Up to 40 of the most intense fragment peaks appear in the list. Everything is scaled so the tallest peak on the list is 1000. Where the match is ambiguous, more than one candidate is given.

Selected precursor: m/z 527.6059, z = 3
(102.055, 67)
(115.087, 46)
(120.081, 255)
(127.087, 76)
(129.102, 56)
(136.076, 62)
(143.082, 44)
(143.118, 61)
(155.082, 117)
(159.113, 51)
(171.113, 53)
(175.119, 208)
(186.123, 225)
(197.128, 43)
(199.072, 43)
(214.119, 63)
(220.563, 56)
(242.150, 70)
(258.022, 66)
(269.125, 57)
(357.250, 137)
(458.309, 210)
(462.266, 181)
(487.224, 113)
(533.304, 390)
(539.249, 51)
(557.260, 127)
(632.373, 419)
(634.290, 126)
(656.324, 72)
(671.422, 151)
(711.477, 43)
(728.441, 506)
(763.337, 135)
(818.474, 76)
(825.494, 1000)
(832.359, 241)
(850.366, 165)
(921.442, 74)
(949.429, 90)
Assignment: RADGSFESVVASSLR
Estimated probability: 99%
Mods: none | Monoisotopic mass: 1579.7954 Da | Explained intensity: 42% | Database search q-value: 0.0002
Peak identities:
Imm-E 102.055
Imm-F 120.081
y1 175.119
y4 462.266
b5 487.224
y5 533.304
y6 632.373
b6 634.290
b7 763.337
y8 818.474
b8-H2O 832.359
b8 850.366
a9 921.442
b9 949.429

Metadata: Enzymatic digestion was performed using trypsin. Acquired on Orbitrap Fusion. Fragments with a clear isotope pattern were recalculated as singly charged ions.